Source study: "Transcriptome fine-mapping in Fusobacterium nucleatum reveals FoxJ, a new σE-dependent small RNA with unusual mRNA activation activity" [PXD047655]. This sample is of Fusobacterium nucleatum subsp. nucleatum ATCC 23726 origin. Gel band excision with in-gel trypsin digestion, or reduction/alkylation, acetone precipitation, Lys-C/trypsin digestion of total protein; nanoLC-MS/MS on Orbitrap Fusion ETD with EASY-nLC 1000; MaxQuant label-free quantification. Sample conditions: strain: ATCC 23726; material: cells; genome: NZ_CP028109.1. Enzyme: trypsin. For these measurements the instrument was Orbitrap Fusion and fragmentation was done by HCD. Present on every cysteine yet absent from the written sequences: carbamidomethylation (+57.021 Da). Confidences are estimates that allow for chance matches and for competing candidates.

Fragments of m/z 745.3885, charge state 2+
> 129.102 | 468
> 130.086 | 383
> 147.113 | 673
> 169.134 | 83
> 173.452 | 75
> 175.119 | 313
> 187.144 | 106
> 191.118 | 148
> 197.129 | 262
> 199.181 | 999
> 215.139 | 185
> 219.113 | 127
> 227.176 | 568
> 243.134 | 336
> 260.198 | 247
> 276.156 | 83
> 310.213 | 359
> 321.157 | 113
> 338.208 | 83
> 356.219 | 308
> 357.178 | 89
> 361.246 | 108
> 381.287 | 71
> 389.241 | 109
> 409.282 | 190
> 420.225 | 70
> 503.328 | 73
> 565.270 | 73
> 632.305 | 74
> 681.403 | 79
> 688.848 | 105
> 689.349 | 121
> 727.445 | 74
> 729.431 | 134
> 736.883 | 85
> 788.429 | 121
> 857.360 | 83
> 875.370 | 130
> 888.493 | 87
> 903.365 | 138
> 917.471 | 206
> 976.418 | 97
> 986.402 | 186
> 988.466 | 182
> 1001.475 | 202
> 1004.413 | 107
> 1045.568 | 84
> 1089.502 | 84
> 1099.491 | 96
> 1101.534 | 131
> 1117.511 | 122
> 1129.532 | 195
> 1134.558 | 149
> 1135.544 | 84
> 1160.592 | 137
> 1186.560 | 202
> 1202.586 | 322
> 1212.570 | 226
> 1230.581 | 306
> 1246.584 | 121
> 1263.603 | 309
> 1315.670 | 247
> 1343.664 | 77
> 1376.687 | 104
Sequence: ILEMDRENQTIK
Match confidence: 0.99
Explained intensity: 64%
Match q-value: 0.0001
From protein: 3-hydroxyacyl-[acyl-carrier-protein] dehydratase FabZ (fabZ, D5RAK3)
Residues: 23-34
Precursor neutral mass: 1488.762 Da
Fragment matches: 129.102 = y1-H2O, 130.086 = y1-NH3, 147.113 = y1, 187.144 = int. TI-CO, 197.129 = int. TI-H2O, 199.181 = a2, 215.139 = int. TI, 227.176 = b2, 243.134 = int. LE, 260.198 = y2, 338.208 = b3-H2O, 356.219 = b3, 361.246 = y3, 565.270 = b9^2, 632.305 = y10^2, 688.848 = y11^2, 689.349 = y11^2 iso1, 736.883 = precursor-NH3^2, 888.493 = y7, 1001.475 = b8, 1101.534 = a9, 1129.532 = b9, 1134.558 = y9, 1202.586 = a10, 1212.570 = b10-H2O, 1230.581 = b10, 1246.584 = y10-NH3, 1263.603 = y10, 1315.670 = a11, 1343.664 = b11, 1376.687 = y11